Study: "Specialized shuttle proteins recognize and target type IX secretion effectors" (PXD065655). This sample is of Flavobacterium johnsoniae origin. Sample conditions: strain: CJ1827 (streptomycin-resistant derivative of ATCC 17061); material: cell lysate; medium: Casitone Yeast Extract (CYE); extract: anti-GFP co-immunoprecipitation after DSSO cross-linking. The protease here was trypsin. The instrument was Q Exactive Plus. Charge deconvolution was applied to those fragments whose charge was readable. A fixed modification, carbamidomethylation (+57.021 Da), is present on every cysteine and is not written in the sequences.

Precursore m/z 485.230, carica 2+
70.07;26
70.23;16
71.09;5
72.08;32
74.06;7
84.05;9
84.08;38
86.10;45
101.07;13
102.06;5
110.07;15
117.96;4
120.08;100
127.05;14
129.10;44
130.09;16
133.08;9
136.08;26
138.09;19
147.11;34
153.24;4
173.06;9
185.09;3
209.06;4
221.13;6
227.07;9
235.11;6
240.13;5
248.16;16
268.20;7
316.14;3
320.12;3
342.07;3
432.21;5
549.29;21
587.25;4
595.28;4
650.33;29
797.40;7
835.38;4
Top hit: GDFTSDVTK
Probability: 99%
Mods: none | Molecular formula: C41H64N10O17 | Calculated monoisotopic mass: 968.4451 Da | Intensity explained: 56% | Backbone bonds with an ion: 5 of 8 | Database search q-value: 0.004 | Protein: Dipeptidyl-peptidase (SAMN05444388_103407, A0A1M5LBB3) | Measured neutral mass: 968.445 Da | Termini: one end was not made by the enzyme
Interpreted peaks: Imm-V 72.08, Imm-T 74.06, Imm-K-NH3 84.08, Imm-F 120.08, y1-H2O 129.10, y1-NH3 130.09, y1 147.11, b2 173.06, y2 248.16, b3 320.12, y5 549.29, y6 650.33, y7 797.40